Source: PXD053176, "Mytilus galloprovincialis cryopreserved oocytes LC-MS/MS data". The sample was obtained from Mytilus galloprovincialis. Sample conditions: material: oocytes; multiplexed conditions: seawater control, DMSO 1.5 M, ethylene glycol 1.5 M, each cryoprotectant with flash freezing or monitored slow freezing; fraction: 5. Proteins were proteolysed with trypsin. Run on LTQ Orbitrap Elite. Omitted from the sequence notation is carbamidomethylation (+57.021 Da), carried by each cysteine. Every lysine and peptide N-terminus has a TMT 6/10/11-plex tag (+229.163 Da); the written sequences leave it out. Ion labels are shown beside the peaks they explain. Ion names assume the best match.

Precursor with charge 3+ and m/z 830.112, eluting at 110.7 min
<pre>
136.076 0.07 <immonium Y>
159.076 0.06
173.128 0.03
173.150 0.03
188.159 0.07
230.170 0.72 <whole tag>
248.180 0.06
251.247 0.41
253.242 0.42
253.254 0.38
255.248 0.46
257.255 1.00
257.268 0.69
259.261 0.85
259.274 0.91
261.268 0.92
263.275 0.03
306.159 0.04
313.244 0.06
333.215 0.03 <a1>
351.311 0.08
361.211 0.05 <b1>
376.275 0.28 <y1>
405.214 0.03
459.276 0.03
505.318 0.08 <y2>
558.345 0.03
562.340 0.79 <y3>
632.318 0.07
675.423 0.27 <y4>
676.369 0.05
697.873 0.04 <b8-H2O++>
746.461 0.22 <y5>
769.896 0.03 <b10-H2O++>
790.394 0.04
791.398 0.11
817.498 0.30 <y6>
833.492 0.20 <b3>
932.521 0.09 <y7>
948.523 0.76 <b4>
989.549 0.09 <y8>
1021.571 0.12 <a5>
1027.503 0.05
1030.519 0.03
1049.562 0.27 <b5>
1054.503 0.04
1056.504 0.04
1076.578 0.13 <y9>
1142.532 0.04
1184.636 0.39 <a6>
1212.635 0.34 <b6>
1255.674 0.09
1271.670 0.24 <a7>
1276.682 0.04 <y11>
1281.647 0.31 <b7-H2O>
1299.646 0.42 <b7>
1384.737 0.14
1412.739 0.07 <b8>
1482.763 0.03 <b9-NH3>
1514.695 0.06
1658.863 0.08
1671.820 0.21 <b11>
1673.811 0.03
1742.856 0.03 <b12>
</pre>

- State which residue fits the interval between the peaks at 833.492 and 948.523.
  With a residue mass of 115.027, aspartate (D) matches the gap of 115.031.

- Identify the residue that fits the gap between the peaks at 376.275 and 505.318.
  Observed 129.043, residue mass 129.043, matched to glutamate (E).

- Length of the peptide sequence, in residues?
  It contains 17 residues.

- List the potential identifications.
  MKDDTYSLSGN(deam)AAIGEK (99%)

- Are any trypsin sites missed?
  1, after K2.

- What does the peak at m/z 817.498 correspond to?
  m/z: 817.498 | Ion: y6 | Description: the last 6 residues (AAIGEK), charge 1+

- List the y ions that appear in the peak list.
  y1, y2, y3, y4, y5, y6, y7, y8, y9 and y11.